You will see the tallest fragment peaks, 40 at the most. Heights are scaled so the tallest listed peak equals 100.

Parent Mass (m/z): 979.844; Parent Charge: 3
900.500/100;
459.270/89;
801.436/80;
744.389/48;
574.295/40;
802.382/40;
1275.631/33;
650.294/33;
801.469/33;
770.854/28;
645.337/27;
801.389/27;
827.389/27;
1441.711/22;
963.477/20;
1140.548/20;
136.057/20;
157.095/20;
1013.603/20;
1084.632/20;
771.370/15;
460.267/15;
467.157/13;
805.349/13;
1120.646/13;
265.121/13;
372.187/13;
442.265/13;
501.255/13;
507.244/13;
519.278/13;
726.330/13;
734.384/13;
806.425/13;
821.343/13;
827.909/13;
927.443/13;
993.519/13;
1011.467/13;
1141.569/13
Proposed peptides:
#1 VGSGAFMPTYELSEALAEAIVGVAN(+0.98)GAGVR | 0.90
Modified residues: deamidation on N25
Explained intensity: 51%
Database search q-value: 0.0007
Interpreted peaks: 157.10 b2, 265.12 internal TY, 372.19 b5, 459.27 y5, 501.26 b6-18, 507.24 internal TYEL, 574.30 y6, 645.34 y7, 650.29 b7, 744.39 y8, 801.44 y9, 900.50 y10, 1011.47 b10, 1084.63 y12

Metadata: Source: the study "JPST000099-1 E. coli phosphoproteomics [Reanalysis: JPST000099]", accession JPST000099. The sample material stems from Escherichia coli. The sample: extract: phosphopeptide enrichment. Protein digestion was performed with trypsin. Acquisition was done on TripleTOF 5600.